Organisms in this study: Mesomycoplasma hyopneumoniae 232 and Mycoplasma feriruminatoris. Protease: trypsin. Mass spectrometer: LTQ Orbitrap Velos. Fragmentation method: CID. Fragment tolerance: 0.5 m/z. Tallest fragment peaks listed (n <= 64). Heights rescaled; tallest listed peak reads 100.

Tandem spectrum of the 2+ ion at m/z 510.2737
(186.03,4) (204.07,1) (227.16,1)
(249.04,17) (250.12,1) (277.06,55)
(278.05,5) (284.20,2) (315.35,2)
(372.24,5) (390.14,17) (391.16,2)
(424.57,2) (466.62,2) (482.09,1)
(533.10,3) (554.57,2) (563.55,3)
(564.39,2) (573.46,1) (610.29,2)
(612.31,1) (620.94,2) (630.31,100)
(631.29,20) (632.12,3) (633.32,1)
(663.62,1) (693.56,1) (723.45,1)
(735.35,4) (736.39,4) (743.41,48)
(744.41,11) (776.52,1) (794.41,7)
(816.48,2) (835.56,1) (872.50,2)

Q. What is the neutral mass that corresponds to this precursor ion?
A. 1018.533 Da, obtained as 2 × (m/z − 1.00728).

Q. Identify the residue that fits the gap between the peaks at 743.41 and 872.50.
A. The spacing comes out at 129.09. That corresponds to glutamate (E), residue mass 129.04.

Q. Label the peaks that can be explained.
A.
630.31 y6
743.41 y7 +I
872.50 y8 +E
277.06 b2 +FE
390.14 b3 +I
186.03 y2-H2O
249.04 a2
391.16 b3 M+1
631.29 y6 M+1
744.41 y7 M+1

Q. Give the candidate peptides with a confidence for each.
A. FEIPSIEGK (99%)

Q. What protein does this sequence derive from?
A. ABC transporter ATP binding protein (mhp611, Q5ZZU6, Mesomycoplasma hyopneumoniae), residues 246 to 254.